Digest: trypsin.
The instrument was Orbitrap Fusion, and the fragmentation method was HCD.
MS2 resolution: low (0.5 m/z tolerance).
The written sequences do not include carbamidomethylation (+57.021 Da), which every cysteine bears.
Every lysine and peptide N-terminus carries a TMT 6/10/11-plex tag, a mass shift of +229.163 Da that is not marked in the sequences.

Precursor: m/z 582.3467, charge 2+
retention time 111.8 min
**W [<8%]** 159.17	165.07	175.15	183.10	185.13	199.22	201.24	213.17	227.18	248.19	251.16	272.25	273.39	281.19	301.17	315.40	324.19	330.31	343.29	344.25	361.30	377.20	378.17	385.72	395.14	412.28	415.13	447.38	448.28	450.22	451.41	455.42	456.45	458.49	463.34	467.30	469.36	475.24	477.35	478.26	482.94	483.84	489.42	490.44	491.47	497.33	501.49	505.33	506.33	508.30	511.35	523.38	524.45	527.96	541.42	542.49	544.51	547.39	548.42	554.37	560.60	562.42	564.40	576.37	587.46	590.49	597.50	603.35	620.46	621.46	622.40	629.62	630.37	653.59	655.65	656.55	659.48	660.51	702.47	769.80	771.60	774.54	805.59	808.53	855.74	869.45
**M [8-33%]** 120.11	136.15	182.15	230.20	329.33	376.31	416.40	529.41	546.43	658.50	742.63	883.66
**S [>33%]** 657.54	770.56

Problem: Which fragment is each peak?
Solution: 657.54: b4, 770.56: b5, 529.41: b3, 883.66: b6, 376.31: y3-H2O, 416.40: b2, 658.50: b4+i, 136.15: Y immonium, 742.63: a5, 182.15: y1, 281.19: y2, 771.60: b5+i, 377.20: y3-H2O+i, 273.39: a1, 501.49: a3, 511.35: b3-H2O

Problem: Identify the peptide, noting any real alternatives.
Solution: ADIQLLVY
Confidence in the match: 0.99

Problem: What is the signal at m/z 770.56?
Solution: m/z 770.56 is due to b5, that is, the first 5 residues (ADIQL), charge 1+.

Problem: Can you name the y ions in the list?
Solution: y1 and y2.

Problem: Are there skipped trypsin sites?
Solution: There are none.

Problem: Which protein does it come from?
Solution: Palmitoyl-protein thioesterase ABHD10, mitochondrial (ABHD10, Q9NUJ1), residues 285 to 292.